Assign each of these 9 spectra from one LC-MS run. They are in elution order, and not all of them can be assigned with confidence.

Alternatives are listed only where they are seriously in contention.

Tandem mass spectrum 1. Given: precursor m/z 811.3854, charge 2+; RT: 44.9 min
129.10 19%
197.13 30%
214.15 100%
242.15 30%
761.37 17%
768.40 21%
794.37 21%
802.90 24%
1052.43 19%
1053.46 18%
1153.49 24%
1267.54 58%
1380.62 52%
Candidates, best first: no confident match

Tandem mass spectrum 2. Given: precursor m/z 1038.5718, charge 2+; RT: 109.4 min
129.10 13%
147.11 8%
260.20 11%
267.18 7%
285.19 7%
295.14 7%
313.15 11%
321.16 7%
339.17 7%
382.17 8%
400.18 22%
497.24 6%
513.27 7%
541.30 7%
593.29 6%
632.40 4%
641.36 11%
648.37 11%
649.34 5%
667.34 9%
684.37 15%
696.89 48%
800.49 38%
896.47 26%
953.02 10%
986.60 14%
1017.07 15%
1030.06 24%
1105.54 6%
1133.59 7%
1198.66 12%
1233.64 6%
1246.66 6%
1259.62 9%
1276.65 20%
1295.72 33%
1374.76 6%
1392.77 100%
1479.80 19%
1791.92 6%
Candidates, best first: {"(+43.01)-KLPSQSPPPDSVPASTALIK": "more likely than not"}
Identified fragments: 147.11 is y1; 260.20 is y2; 632.40 is y6; 800.49 is y8; 986.60 is y10; 1198.66 is y12; 1295.72 is y13; 648.37 is y13++; 1392.77 is y14; 696.89 is y14++; 1479.80 is y15; 1791.92 is y18; 896.47 is y18++; 953.02 is y19++; 285.19 is b2; 684.37 is b6; 1276.65 is b12; 129.10 is y1-H2O; 1374.76 is y14-H2O; 267.18 is b2-H2O; 667.34 is b6-NH3; 1259.62 is b12-NH3; 1030.06 is parent-NH3++; 295.14 is internal-PSQ-H2O; 313.15 is internal-PSQ; 400.18 is internal-PSQS; 497.24 is internal-PSQSP; 541.30 is internal-PASTAL; 593.29 is internal-PPPDSV

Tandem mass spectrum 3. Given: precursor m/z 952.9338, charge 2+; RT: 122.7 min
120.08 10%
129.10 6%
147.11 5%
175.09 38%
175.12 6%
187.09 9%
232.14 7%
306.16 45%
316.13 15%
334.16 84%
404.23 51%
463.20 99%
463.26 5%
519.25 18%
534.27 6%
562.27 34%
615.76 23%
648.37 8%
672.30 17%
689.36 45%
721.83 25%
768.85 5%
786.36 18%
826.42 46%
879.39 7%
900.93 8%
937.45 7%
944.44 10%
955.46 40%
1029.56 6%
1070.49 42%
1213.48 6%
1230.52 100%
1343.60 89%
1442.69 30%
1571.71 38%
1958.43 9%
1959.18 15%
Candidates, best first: no reliable match

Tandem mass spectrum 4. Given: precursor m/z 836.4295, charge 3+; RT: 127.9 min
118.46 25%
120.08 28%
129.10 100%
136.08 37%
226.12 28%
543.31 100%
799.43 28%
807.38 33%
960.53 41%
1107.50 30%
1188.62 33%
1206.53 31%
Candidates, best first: not identified

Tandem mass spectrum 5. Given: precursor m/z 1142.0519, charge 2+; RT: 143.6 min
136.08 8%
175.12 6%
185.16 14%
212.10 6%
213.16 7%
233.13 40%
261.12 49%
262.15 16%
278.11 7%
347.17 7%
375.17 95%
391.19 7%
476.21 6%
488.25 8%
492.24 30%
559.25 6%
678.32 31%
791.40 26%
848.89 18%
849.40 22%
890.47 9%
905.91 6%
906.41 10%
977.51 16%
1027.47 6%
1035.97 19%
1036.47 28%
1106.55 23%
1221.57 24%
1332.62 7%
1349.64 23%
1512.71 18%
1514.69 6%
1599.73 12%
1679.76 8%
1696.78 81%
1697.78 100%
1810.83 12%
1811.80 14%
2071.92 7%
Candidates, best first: {"LVPYNPEVM(+15.99)DESVLWTESR isolated at M+3": "highly likely"}
Explained intensity: 37%
Order taken from the database: L1-V2, P3-M9
Identified fragments: 175.12 is y1; 262.15 is y2; 391.19 is y3; 492.24 is y4; 678.32 is y5; 791.40 is y6; 890.47 is y7; 977.51 is y8; 1106.55 is y9; 1221.57 is y10; 213.16 is b2; 185.16 is a2; 375.17 is internal-PYN; 136.08 is imm. Y

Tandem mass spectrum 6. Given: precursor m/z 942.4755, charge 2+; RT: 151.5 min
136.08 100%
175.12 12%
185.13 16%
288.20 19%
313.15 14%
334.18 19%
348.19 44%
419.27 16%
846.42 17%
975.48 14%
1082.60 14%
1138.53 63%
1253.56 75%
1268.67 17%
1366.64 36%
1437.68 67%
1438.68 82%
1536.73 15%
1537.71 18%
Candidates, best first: {"LAYVALDYEQELD(+14.02)TAR": "about even", "LAYVALDYEQE(+14.02)LDTAR": "less likely"}
Localization is not certain.
Identified fragments, assuming the first: 175.12 is y1; 846.42 is y7; 975.48 is y8; 1138.53 is y9; 1253.56 is y10; 1366.64 is y11; 1437.68 is y12; 1536.73 is y13; 185.13 is b2; 348.19 is b3; 334.18 is internal-AYV; 136.08 is imm. Y; 1438.68 is y12 iso1

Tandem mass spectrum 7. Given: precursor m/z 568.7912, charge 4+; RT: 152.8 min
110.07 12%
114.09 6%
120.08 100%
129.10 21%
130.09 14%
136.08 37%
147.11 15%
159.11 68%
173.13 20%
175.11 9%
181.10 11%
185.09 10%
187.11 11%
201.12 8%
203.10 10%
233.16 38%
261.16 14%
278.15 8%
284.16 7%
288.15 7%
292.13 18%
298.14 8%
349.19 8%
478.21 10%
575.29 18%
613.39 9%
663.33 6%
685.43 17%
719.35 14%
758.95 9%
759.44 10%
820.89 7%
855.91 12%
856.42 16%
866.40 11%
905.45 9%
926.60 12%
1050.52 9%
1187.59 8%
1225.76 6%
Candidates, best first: not identified

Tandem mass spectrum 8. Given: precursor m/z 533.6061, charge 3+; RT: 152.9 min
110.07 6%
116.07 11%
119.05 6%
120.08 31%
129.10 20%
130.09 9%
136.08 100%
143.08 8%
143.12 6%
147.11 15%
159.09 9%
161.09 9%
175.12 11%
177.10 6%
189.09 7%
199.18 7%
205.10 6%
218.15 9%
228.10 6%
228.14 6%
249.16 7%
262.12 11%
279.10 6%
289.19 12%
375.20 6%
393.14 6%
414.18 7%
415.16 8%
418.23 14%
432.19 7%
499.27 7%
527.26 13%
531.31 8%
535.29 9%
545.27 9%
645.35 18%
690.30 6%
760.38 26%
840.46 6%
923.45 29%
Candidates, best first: no confident match

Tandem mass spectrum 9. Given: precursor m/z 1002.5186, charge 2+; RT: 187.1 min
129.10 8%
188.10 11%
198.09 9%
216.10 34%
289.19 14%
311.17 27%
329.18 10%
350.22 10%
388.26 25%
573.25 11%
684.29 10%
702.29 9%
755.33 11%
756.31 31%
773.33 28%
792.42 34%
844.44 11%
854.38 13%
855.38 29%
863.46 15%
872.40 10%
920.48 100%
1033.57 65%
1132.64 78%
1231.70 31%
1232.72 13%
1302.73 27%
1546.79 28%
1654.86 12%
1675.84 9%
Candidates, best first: no peptide assigned

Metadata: The protease used was trypsin. The measurements were made on Q Exactive.